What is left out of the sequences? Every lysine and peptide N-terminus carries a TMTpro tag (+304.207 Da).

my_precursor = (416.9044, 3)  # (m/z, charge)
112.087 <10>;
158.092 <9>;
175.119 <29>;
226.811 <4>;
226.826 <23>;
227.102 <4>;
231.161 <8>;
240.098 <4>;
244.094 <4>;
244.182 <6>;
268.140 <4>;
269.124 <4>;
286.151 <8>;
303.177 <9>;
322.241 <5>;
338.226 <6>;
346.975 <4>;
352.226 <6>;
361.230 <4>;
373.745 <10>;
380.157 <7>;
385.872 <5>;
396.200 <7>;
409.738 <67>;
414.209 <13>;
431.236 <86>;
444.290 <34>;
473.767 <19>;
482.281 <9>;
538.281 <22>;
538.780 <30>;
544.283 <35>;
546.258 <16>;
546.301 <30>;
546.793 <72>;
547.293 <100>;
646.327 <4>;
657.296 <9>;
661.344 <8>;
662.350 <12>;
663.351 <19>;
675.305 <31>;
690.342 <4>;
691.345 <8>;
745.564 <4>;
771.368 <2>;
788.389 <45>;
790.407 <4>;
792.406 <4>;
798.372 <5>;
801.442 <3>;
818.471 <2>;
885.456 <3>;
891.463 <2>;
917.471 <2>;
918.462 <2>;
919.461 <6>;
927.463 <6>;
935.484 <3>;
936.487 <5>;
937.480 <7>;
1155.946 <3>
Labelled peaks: y3 = 431.236 | b4²⁺ = 409.738 | y6 = 788.389 | y5 = 675.305 | y1 = 175.119 | b5²⁺ = 473.767 | y4 = 546.258 | y3-NH3 = 414.209 | imm R-NH3 = 112.087 | y1-NH3 = 158.092 | y5-H2O = 657.296 | y2 = 303.177 | y2-NH3 = 286.151 | b1²⁺ = 231.161 | b3²⁺ = 352.226 | b4-NH3 = 801.442 | y6-NH3 = 771.368 | b4 = 818.471
Sequences that fit:
  RLEDQQR, confident
Formula: C45[13C]7H90N16[15N]2O17; Precursor error: +0.5 ppm; Bonds covered: 6 of 6; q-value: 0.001

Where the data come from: Digestion was done with trypsin. Tandem mass spectra were obtained on Orbitrap Fusion Lumos.